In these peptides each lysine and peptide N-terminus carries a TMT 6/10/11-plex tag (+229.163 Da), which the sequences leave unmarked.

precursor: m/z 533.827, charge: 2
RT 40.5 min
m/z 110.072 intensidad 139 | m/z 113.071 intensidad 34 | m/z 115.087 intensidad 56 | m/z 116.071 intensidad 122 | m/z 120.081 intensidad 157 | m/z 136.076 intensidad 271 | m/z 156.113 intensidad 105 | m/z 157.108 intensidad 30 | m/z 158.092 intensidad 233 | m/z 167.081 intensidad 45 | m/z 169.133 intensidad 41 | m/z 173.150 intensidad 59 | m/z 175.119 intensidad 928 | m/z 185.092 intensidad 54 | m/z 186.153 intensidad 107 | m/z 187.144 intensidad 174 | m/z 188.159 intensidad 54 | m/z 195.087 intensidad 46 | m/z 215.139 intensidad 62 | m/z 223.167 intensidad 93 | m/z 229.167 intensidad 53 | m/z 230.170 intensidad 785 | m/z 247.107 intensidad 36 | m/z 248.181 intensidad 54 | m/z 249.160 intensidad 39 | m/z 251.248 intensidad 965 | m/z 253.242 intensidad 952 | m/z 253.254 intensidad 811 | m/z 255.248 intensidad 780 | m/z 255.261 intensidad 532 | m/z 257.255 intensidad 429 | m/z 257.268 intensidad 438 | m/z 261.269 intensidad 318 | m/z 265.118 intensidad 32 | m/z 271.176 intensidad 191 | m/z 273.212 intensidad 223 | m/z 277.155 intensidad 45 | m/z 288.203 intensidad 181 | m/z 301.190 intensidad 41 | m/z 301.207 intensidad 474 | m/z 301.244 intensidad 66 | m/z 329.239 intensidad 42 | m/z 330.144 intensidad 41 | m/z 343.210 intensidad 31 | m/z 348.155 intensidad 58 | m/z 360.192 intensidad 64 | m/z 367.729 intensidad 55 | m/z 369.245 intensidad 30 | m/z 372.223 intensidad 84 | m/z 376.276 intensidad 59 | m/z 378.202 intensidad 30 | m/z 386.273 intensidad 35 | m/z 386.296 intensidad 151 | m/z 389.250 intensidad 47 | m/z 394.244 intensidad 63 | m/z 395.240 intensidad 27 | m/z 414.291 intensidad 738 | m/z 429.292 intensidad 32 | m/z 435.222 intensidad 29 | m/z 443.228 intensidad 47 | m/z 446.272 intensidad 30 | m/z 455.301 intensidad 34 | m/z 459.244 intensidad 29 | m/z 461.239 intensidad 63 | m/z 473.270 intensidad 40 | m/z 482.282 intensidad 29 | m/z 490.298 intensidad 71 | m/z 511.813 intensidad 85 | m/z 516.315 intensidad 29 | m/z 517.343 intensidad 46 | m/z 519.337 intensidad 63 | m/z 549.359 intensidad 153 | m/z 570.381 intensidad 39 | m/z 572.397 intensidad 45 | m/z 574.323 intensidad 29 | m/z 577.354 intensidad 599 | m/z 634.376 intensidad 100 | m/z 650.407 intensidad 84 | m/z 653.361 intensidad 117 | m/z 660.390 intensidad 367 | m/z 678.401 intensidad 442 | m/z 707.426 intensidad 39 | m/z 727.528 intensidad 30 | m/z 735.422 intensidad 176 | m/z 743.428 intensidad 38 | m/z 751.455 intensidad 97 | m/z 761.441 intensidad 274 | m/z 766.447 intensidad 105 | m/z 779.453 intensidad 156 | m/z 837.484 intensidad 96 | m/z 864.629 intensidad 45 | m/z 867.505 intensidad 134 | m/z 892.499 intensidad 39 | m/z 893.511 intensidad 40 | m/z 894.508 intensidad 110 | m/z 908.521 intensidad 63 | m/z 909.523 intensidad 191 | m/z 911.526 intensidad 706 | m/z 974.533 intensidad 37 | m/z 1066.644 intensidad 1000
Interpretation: ALYTTIR
P(correct): 99%
Modified residues: only the fixed ones | Monoisotopic mass: 1065.6385 Da | Matched intensity: 45% | Bond coverage: 6 of 6 | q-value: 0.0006 | Neutral mass: 1065.639 Da
Identified fragments: 175.119 -> y1; 288.203 -> y2; 389.250 -> y3; 490.298 -> y4; 653.361 -> y5; 766.447 -> y6; 301.207 -> b1; 414.291 -> b2; 577.354 -> b3; 678.401 -> b4; 779.453 -> b5; 157.108 -> y1-H2O; 158.092 -> y1-NH3; 271.176 -> y2-NH3; 372.223 -> y3-NH3; 473.270 -> y4-NH3; 660.390 -> b4-H2O; 761.441 -> b5-H2O; 273.212 -> a1; 386.296 -> a2; 549.359 -> a3; 650.407 -> a4; 751.455 -> a5; 1066.644 -> p; 360.192 -> internal LYT-H2O; 378.202 -> internal LYT; 136.076 -> immonium Y; 230.170 -> cleaved tag

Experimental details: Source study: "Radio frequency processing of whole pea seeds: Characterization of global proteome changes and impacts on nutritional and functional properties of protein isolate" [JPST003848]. The material is from Lathyrus oleraceus subsp. oleraceus. Recorded for this sample: material: seed protein isolate. Proteolytic enzyme: trypsin. Instrument: Q Exactive.